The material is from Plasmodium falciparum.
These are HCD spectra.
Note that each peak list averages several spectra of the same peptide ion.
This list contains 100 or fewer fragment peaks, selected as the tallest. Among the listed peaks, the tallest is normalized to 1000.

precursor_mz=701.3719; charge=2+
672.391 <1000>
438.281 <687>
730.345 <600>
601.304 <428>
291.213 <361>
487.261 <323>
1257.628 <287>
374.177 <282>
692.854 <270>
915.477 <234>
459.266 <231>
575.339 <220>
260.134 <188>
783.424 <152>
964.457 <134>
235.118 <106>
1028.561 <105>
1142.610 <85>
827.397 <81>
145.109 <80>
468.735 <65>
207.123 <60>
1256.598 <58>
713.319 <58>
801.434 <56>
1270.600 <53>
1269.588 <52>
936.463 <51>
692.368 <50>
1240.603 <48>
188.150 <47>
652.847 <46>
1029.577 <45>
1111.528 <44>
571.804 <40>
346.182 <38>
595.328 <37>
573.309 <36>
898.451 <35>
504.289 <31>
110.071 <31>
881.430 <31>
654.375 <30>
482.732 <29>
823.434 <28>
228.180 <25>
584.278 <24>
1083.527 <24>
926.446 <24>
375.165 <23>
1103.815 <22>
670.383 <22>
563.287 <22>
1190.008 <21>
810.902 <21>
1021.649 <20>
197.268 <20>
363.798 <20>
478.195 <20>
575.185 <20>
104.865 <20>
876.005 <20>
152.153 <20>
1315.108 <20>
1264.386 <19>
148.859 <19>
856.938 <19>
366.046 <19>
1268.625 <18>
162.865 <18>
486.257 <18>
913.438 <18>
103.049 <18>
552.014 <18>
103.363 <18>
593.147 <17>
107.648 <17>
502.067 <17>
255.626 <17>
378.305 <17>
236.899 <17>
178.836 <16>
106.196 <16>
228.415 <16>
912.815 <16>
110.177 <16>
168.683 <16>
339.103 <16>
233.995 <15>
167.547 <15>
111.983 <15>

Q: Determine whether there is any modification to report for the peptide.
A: Yes, it bears an iTRAQ 4-plex tag on the N-terminus and an iTRAQ 4-plex tag on K9.

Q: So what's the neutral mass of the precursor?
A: 1400.729 Da, from (m/z − 1.00728) × 2.

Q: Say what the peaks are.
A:
291.21  y_1 +K[iTRAQ4plex]
438.28  y_2 +F
575.34  y_3 +H
672.39  y_4 +P
801.43  y_5 +E
915.48  y_6 +N
1028.56  y_7 +L
1142.61  y_8 +N
571.80  y_8 2+
260.13  b_1 +[iTRAQ4plex]-D
374.18  b_2 +N
487.26  b_3 +L
601.30  b_4 +N
730.35  b_5 +E
827.40  b_6 +P
964.46  b_7 +H
482.73  b_7 2+
1111.53  b_8 +F
654.38  y_4-H2O
783.42  y_5-H2O
898.45  y_6-NH3
563.29  y_8-NH3 2+
584.28  b_4-NH3
713.32  b_5-NH3
346.18  a_2
459.27  a_3
573.31  a_4
936.46  a_7
1083.53  a_8
692.37  p-H2O 2+
692.85  p-NH3 2+
207.12  int. PH-CO
235.12  int. PH
478.20  int. NEPH
110.07  immonium H
145.11  tag ion
1029.58  y_7 isotope

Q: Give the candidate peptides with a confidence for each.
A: [iTRAQ4plex]-DNLNEPHFK[iTRAQ4plex], 0.99

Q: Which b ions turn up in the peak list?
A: b1, b2, b3, b4, b5, b6, b7 and b8.

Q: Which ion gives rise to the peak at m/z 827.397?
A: The annotation at m/z 827.397 is b_6, which stands for the first 6 residues (DNLNEP), charge 1+.

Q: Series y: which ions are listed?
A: y1, y2, y3, y4, y5, y6, y7 and y8.